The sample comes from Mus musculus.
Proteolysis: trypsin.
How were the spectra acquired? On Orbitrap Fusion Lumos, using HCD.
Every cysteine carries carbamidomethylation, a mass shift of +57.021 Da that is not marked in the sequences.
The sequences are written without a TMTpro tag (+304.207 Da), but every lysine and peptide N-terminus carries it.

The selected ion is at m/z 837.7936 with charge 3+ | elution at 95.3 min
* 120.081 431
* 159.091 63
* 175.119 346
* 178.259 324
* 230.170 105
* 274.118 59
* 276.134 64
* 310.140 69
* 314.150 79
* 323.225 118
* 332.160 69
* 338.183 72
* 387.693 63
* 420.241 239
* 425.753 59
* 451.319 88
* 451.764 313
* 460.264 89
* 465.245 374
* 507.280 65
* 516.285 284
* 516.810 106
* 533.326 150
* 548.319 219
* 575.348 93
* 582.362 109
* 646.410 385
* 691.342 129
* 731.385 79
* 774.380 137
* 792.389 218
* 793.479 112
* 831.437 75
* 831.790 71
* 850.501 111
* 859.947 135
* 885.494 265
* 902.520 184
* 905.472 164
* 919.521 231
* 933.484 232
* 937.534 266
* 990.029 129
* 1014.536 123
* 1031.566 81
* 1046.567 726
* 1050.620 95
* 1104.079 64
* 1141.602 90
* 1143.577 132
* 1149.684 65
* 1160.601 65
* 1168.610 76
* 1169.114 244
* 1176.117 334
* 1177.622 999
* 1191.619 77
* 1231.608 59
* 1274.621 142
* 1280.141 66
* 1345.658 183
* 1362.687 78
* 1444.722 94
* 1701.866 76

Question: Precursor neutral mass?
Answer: The m/z less the proton mass (1.00728), all multiplied by 3, is 2510.359 Da.

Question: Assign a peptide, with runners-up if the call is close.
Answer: DLLFGSIVAMEEPTRPIYR
Estimated confidence: 99%

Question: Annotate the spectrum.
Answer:
- immonium F, 120.08
- y1, 175.12
- y2, 338.18
- b1, 420.24
- y7++, 451.76
- y8-H2O++, 507.28
- y8++, 516.29
- b2, 533.33
- y4, 548.32
- b3, 646.41
- y12++, 731.39
- b4, 793.48
- y14++, 831.44
- prec-H2O+++, 831.79
- b5, 850.50
- y15++, 859.95
- y7-NH3, 885.49
- y7, 902.52
- b6-H2O, 919.52
- y16++, 933.48
- b6, 937.53
- y17++, 990.03
- y8-NH3, 1014.54
- y8, 1031.57
- y18++, 1046.57
- b7, 1050.62
- y9-NH3, 1143.58
- b8, 1149.68
- y9, 1160.60
- y10-NH3, 1274.62
- y11-NH3, 1345.66
- y11, 1362.69
- y12-NH3, 1444.72
- y15-NH3, 1701.87